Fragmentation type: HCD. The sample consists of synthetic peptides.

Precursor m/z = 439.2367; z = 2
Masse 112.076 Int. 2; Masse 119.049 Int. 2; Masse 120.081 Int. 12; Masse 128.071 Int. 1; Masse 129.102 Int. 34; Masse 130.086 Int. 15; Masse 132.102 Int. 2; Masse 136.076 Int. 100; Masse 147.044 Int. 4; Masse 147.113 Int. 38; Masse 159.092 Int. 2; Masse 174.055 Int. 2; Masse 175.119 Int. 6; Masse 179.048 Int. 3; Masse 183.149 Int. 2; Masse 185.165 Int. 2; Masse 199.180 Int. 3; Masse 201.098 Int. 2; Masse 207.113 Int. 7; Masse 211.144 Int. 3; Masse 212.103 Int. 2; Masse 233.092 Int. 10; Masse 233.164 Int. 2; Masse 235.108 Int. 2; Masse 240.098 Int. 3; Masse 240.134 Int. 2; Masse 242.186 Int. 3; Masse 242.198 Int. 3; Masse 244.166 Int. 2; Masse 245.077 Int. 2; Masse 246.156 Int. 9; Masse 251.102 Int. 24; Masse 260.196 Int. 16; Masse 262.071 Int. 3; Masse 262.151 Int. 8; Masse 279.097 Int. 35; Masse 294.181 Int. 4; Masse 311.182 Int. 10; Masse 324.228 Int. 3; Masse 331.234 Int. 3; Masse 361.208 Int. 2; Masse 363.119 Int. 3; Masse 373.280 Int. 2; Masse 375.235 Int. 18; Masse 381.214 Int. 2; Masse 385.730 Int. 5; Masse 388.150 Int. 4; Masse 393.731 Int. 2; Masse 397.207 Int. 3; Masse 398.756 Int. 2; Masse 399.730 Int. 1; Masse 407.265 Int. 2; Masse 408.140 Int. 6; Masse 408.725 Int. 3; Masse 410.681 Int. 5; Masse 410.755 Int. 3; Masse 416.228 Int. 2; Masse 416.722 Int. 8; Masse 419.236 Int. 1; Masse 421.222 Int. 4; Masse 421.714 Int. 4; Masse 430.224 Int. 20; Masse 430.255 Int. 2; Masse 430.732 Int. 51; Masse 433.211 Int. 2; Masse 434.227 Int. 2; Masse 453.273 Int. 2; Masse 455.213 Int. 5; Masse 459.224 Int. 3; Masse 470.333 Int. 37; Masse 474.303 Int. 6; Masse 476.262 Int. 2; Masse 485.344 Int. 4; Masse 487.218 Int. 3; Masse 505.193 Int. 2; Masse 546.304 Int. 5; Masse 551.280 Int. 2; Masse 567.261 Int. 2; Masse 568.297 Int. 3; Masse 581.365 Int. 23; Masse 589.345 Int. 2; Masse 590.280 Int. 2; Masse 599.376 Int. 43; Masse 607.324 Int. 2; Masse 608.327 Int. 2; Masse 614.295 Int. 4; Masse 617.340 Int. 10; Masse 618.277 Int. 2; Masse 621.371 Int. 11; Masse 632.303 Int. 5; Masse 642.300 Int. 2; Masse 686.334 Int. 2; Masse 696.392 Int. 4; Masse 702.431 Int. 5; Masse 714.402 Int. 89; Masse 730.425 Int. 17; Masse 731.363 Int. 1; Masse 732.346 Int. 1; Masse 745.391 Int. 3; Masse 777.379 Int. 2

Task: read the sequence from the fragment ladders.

Precursor: m/z 439.2367; charge: 2+; neutral mass: 876.459 Da.

y series, C-terminal residue first, counted from water plus a proton (19.018):
y1 147.113: +128.095 = K
y2 260.196: +113.083 = L/I
y3 373.280: +113.084 = L/I
y4 470.333: +97.053 = P
y5 599.376: +129.043 = E
y6 714.402: +115.026 = D
Taking the last y ion from MH+ leaves 163.06 = Y

b fragments, read from the N-terminus, starting with one proton (1.007):
b2 279.097: +278.090 = a gap consistent with D + Y, or F + M, or M + M(+15.99)
b3 408.140: +129.043 = E
b4 505.193: +97.053 = P
b5 618.277: +113.084 = L/I
b6 731.363: +113.086 = L/I
Step from the last b ion to MH+ less water: 128.09 = K

matched_peptide = YDEPILK; calculated_mass = 876.459 Da. The mass differences alone cannot distinguish L from I.

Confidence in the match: 99%
Fragment assignments: y1+ (147.113), y2+ (260.196), y3+ (373.280), y4+ (470.333), y5+ (599.376), y6+ (714.402), b2+ (279.097), b3+ (408.140), b4+ (505.193), b5+ (618.277), b6+ (731.363), y1-H2O+ (129.102), y1-NH3+ (130.086), y2-H2O+ (242.186), y5-H2O+ (581.365), y6-H2O+ (696.392), a2+ (251.102), a5+ (590.280), PI-CO internal (183.149), PI internal (211.144), DE internal (245.077), PIL internal (324.228), EPIL internal (453.273), DEPI internal (455.213), imm(Y) (136.076)